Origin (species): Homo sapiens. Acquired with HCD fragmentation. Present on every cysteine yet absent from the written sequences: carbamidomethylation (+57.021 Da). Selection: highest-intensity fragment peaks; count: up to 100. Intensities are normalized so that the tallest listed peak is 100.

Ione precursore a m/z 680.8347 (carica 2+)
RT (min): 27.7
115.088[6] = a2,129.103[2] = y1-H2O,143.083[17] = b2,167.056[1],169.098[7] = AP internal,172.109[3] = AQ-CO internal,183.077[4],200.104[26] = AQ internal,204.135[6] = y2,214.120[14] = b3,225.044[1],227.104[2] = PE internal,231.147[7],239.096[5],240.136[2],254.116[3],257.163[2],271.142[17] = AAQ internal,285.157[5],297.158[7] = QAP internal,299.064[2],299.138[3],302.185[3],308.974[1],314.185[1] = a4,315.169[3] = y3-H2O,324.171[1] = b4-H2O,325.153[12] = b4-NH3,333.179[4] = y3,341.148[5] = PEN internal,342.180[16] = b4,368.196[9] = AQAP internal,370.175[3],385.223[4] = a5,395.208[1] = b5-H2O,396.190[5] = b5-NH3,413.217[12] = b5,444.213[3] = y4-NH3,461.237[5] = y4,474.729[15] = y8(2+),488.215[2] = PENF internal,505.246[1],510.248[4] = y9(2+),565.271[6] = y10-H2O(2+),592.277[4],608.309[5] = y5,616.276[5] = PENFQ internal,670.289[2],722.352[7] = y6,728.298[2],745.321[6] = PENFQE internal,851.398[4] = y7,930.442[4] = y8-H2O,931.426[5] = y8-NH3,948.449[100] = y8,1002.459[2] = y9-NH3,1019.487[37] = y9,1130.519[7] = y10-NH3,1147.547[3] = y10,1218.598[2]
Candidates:
1) AAAQAPENFQEGK	0.99
Molecular formula: C58H89N17O21
Precursor mass error: +9.5 ppm
Share of listed intensity explained: 88%
Bonds covered: 10 of 12
Protein's organism: Homo sapiens